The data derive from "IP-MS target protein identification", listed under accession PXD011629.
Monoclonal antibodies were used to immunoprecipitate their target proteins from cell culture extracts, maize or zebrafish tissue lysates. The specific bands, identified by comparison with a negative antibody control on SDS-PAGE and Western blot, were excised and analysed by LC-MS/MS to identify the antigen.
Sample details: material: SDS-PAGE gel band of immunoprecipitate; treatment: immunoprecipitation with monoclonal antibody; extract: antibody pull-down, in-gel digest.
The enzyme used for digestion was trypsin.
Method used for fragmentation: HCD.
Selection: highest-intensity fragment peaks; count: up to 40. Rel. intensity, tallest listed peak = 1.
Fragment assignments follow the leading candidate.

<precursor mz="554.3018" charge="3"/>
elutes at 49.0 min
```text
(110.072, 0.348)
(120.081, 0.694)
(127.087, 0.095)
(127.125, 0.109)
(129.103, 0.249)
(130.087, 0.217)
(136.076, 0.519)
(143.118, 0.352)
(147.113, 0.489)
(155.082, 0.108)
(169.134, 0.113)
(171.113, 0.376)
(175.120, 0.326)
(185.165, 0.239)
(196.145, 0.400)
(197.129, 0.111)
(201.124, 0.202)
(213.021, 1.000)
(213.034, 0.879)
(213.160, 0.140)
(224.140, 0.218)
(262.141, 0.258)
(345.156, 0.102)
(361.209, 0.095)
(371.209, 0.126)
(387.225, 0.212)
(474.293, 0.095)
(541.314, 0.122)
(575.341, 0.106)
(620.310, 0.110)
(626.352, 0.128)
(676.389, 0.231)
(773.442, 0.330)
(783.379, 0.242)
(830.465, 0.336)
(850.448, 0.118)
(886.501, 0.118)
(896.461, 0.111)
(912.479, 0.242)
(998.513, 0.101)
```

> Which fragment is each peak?
- 147.113: y1
- 262.141: y2
- 361.209: y3
- 474.293: y4
- 575.341: y5
- 676.389: y6
- 773.442: y7
- 387.225: y7^2+
- 830.465: y8
- 171.113: b2
- 129.103: y1-H2O
- 130.087: y1-NH3
- 998.513: y10-NH3
- 143.118: a2
- 120.081: imm. F

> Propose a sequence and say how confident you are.
VAFGSLAANGPTTLVDK (prob. 99%)